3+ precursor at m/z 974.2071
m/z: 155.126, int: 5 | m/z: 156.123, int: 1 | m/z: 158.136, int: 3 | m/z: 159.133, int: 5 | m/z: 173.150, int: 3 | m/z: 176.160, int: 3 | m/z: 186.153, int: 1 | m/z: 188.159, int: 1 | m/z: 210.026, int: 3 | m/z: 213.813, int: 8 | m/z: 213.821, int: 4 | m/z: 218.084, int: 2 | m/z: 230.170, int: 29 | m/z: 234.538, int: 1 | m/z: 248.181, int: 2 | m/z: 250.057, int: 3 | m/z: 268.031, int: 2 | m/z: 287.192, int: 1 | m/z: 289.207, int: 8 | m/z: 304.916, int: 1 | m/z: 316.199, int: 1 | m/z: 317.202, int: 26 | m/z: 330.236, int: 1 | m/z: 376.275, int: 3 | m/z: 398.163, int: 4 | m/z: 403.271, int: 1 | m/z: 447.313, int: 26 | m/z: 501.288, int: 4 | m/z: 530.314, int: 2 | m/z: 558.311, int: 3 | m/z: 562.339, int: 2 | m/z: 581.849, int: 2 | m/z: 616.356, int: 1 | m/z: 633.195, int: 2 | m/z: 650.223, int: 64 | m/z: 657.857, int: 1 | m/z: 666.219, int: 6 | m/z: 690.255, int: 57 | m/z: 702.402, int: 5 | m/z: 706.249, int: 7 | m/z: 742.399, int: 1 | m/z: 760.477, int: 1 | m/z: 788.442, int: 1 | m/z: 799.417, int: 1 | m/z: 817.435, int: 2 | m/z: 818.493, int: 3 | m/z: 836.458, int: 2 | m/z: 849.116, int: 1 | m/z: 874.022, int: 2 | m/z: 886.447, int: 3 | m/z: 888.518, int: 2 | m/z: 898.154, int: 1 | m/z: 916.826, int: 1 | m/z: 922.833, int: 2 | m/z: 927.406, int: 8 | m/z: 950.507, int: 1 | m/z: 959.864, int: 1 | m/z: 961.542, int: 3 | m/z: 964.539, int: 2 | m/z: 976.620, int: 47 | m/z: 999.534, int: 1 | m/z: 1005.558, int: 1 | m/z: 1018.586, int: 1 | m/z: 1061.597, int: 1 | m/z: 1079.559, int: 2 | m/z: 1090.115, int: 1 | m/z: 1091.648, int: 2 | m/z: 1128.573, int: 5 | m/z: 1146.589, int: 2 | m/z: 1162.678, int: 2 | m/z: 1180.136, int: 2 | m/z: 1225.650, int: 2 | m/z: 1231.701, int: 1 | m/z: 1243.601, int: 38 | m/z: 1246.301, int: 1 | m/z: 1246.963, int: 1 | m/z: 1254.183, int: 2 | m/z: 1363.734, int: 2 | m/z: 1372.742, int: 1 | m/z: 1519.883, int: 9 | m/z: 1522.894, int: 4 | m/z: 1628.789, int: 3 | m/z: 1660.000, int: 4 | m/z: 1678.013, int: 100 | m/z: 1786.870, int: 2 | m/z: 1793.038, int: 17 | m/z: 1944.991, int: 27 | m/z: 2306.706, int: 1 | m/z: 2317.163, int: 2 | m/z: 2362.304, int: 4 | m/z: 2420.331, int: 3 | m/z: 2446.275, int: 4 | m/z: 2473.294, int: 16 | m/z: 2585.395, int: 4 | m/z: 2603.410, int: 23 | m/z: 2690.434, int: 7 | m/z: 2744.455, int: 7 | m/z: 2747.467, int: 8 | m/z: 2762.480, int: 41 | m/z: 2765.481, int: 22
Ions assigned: whole tag 230.170, a(1) 289.207, b(1) 317.202, y(1) 376.275, y(2) 447.313, b(3) 501.288, a(4) 530.314, b(4) 558.311, y(3) 562.339, y(7)(2+) 581.849, b(6) 742.399, y(8)(2+) 760.477, b(7) 799.417, y(19)(3+) 836.458, b(8) 886.447, y(11)-NH3(2+) 888.518, y(12)(2+) 961.542, y(5) 976.620, b(9) 999.534, y(14)(2+) 1061.597, y(15)(2+) 1090.115, y(6) 1091.648, b(10) 1128.573, y(7) 1162.678, b(18)(2+) 1180.136, b(11) 1243.601, y(19)(2+) 1254.183, y(10)-H2O 1660.000, y(10) 1678.013, y(11) 1793.038, b(16) 1944.991, y(18) 2420.331
Likeliest peptide: [TMT6plex]-SPSGPSGSLEN[Deamidated]GTK[TMT6plex]ADGK[TMT6plex]DAK[TMT6plex] - very high, 99%
Mods: a TMT 6/10/11-plex tag on the N-terminus, deamidation on N11, a TMT 6/10/11-plex tag on K14, a TMT 6/10/11-plex tag on K18 and a TMT 6/10/11-plex tag on K21; Formula: C113[13C]16H214N28[15N]4O43; Calculated mass: 2919.5961 Da; Precursor error: +1.2 ppm; Matched intensity: 48%; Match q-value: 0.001; Protein: Tripartite motif-containing protein 29 (TRIM29, Q14134); Location: 21-41

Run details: organism=Homo sapiens. Conditions of this sample: material: esophageal biopsy; multiplexed: Barrett's esophagus, paired adjacent normal and non-Barrett's control biopsies. Digestion protease: trypsin. The instrument was Q Exactive HF-X. Multiply charged fragments may be listed at their singly charged m/z, since the data were charge-deconvoluted.